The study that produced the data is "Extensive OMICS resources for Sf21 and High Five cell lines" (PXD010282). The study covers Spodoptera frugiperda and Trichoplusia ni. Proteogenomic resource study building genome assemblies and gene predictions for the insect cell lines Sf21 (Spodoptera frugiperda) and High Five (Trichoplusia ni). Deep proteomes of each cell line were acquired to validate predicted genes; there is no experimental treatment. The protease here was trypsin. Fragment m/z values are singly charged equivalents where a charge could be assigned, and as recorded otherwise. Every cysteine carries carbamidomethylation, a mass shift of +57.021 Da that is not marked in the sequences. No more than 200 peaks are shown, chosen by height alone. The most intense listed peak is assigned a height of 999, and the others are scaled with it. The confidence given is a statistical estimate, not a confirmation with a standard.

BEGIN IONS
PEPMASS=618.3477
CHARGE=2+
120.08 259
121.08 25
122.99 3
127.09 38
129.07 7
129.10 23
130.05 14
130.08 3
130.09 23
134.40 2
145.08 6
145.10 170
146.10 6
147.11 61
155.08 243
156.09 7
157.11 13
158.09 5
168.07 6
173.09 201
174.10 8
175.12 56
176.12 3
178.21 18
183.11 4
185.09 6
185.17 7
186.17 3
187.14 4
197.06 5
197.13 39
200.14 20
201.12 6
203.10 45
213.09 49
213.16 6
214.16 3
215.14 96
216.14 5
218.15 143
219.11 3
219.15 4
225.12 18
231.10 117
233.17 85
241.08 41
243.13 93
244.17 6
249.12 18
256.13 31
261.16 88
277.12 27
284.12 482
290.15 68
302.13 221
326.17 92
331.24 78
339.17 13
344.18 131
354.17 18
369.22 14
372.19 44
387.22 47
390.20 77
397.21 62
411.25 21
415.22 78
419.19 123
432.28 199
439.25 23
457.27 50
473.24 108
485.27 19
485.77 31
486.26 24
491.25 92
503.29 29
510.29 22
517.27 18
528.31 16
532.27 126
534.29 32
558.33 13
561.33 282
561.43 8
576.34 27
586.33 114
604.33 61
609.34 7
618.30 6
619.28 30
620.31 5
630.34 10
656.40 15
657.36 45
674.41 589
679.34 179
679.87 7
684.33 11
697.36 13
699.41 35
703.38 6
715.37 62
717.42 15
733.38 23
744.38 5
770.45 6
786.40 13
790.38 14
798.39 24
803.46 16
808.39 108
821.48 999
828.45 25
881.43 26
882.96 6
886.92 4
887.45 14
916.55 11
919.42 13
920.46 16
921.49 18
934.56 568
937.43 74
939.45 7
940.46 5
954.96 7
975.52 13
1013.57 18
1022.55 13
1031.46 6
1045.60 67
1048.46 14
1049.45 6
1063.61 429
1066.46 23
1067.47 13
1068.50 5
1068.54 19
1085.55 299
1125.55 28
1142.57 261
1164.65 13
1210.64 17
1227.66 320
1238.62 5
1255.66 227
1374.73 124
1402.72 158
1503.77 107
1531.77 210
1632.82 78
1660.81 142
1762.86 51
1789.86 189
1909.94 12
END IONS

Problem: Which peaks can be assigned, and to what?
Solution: 120.08 is imm(F) | 121.08 is imm(F) isotope | 129.10 is y1-H2O | 130.09 is y1-NH3 | 145.10 is a2 | 146.10 is a2 isotope | 147.11 is y1 | 155.08 is b2-H2O | 156.09 is b2-H2O isotope | 173.09 is b2 | 174.10 is b2 isotope | 187.14 is internal-TI-CO | 197.13 is internal-TI-H2O | 200.14 is y2-H2O | 201.12 is y2-NH3 | 203.10 is internal-TE-CO | 213.09 is internal-TE-H2O | 215.14 is internal-TI | 216.14 is internal-TI isotope | 218.15 is y2 | 219.15 is y2 isotope | 225.12 is internal-EL-H2O | 231.10 is internal-TE | 233.17 is internal-LF-CO | 243.13 is internal-EL | 261.16 is internal-LF | 284.12 is b3-H2O | 302.13 is b3 | 326.17 is internal-TEL-H2O | 331.24 is y3 | 344.18 is internal-TEL | 372.19 is internal-ELF-H2O | 387.22 is a4 | 390.20 is internal-ELF | 397.21 is b4-H2O | 415.22 is b4 | 432.28 is y4 | 491.25 is internal-TELF | 503.29 is internal-ELFL | 561.33 is y5 | 609.34 is prec-H2O++ | 656.40 is y6-H2O | 657.36 is b6-H2O | 674.41 is y6 | 786.40 is b7-H2O | 803.46 is y7-H2O | 821.48 is y7 | 887.45 is b8-H2O | 916.55 is y8-H2O | 934.56 is y8 | 1045.60 is y9-H2O | 1063.61 is y9 | 1164.65 is y10

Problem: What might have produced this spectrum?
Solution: ATELFLETIAK
Assignment confidence: 0.99

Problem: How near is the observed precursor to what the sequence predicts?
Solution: The theoretical value, m/z 618.3477, yields a relative error of 0.0 ppm.

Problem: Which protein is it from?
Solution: DNA polymerase epsilon subunit 4 (LOC118280862, A0A9R0DJJ6, Spodoptera frugiperda), residues 104 to 114 (shared; other genes: 2).

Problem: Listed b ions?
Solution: b2, b3 and b4.